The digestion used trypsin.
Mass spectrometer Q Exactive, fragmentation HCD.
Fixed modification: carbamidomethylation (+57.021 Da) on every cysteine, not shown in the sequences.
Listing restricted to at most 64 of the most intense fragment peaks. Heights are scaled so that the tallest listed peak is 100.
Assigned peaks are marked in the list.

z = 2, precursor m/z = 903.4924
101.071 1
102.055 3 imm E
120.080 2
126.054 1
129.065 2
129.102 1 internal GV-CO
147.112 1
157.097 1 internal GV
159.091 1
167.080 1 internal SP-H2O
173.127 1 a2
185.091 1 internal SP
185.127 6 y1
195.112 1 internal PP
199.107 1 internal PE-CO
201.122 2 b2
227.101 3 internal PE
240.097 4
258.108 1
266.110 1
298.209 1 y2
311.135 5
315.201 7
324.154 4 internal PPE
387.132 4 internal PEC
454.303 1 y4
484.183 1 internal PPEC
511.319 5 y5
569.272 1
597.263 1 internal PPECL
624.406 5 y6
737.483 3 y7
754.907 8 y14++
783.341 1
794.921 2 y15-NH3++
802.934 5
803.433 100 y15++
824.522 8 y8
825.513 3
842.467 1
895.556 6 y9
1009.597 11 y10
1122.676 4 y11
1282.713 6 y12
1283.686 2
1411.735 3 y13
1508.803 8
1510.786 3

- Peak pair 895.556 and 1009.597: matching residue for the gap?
  The spacing of 114.041 matches asparagine (N), whose residue mass is 114.043.

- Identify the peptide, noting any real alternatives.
  LSPPECLNASLLGGVLR[Label:13C(6)15N(4)]
Certainty: very strong, 99%

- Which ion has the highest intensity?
  m/z 803.433, ion y15++, the last 15 residues (PPECLNASLLGGVLR), charge 2+.

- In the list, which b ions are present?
  b2.

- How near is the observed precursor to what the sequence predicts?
  Using the theoretical m/z of 903.4945, one obtains an error of -2.3 ppm.

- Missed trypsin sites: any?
  None present.